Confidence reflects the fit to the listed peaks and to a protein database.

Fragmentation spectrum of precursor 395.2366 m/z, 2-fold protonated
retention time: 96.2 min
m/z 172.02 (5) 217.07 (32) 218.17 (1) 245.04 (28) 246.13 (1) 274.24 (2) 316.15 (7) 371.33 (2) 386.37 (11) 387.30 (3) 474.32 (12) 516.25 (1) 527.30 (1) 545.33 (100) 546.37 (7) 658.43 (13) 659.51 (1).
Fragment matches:
y2 274.24
y3 387.30
y4 474.32
y5 545.33
y6 658.43
b2 245.04
b3 316.15
b5 516.25
y5-H2O 527.30
a2 217.07
prec-H2O++ 386.37
y5 iso1 546.37
y6 iso1 659.51
Candidate: MLASLVR
Certainty: 0.99
Close rivals: none in contention
Molecular formula: C34H64N10O9S; Calculated monoisotopic mass: 788.4578 Da; Explained intensity: 96%; Cleavages seen: 5 of 6; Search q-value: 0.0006; Neutral mass: 788.459 Da

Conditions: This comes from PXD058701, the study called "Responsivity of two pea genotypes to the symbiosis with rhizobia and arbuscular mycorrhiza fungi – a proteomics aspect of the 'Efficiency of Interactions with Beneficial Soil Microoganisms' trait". Sample organism: Lathyrus oleraceus. Roots ground frozen, phenol extraction with methanol/ammonium acetate precipitation, TCEP/iodoacetamide, trypsin digestion, C18 stage-tip cleanup; label-free nanoLC (PepMap C18) DDA on LTQ-Orbitrap XL. The sample: strain: k-3358 (low responsive); material: root; treatment: Rhizobium leguminosarum bv. viciae RCAM 1026 + arbuscular mycorrhizal fungi; time: 4 weeks growth; medium: non-sterile soil. Proteolytic enzyme: trypsin. The fragments were produced by CID. Fragment masses are of low resolution, good to about 0.5 m/z.